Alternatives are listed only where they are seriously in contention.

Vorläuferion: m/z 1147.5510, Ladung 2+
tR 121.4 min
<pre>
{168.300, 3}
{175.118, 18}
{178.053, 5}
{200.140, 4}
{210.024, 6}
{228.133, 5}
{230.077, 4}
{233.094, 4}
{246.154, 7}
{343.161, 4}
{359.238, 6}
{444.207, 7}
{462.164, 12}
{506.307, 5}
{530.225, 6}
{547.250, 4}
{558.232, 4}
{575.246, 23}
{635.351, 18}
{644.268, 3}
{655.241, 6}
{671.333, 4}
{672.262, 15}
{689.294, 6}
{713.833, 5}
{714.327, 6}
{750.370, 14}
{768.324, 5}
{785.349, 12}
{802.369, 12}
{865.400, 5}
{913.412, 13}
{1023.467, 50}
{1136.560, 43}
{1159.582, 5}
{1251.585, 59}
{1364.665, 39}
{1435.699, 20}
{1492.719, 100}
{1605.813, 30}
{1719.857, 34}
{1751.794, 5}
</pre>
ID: MTDNLNLGAIDLGTDDEFIAR (very strong)
Formula: C97H156N26O36S
Monoisotopic mass: 2293.0896 Da
Mass error: -0.9 ppm
Matched intensity: 91%
Species: Pseudomonas aeruginosa
Peaks accounted for: y(14) 1492.719, y(11) 1251.585, y(9) 1023.467, y(10) 1136.560, y(12) 1364.665, y(16) 1719.857, y(15) 1605.813, b(5) 575.246, y(13) 1435.699, y(5) 635.351, y(1) 175.118, b(6)-NH3 672.262, y(6) 750.370, b(9)-NH3 913.412, b(7)-NH3 785.349, b(4) 462.164, b(7) 802.369, y(2) 246.154, internal TDNL 444.207, b(6) 689.294, y(3) 359.238, y(7) 865.400, internal NL 228.133, y(4) 506.307, internal DN 230.077, b(2) 233.094, a(5) 547.250, internal NL-CO 200.140, b(5)-NH3 558.232, internal DNL 343.161

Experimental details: The origin of the sample is Pseudomonas aeruginosa PAO1. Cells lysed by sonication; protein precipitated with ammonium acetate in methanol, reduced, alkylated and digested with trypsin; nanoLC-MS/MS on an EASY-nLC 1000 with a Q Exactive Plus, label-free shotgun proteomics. The proteins were cleaved with trypsin.